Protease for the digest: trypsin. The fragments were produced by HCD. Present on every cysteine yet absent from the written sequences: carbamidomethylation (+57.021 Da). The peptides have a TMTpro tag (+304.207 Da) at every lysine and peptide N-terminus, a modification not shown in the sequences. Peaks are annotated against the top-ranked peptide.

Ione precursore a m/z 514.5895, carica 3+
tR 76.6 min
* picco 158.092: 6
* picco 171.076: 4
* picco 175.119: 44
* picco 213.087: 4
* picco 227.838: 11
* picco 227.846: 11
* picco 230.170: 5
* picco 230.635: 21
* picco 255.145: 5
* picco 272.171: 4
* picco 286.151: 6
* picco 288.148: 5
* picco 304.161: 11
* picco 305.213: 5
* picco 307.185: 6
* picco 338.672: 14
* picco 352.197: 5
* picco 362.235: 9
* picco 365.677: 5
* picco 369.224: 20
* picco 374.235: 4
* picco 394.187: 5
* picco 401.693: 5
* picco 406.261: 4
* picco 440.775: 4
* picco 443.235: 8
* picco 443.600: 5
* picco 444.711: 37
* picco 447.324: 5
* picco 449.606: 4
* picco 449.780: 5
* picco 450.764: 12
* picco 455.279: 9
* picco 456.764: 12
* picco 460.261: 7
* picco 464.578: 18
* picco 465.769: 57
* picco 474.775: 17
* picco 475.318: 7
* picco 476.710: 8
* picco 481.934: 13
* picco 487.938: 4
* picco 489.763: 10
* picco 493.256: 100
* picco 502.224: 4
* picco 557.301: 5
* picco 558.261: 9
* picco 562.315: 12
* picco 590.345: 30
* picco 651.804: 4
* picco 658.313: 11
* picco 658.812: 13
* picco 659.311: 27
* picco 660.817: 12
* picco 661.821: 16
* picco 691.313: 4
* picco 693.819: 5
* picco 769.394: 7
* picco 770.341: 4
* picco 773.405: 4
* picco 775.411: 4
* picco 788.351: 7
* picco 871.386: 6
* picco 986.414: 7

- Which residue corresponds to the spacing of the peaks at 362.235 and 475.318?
  A difference of 113.083 is observed; it matches leucine or isoleucine (L/I), residue mass 113.084.

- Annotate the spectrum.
  175.119 -> y1; 304.161 -> y2; 460.261 -> y3; 230.635 -> y3++; 288.148 -> y4++; 338.672 -> y5++; 476.710 -> y7++; 362.235 -> b1; 475.318 -> b2; 590.345 -> b3; 158.092 -> y1-NH3; 286.151 -> y2-H2O; 443.235 -> y3-NH3; 558.261 -> y4-NH3; 659.311 -> y5-NH3; 788.351 -> y6-NH3; 394.187 -> y6-H2O++; 444.711 -> y7-CH4SO++; 447.324 -> a2; 493.256 -> prec-CH4SO+++; 502.224 -> internal ETDR; 305.213 -> whole tag

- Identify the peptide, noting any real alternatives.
  1. GLDM[+15.9949]ETDRER, 99%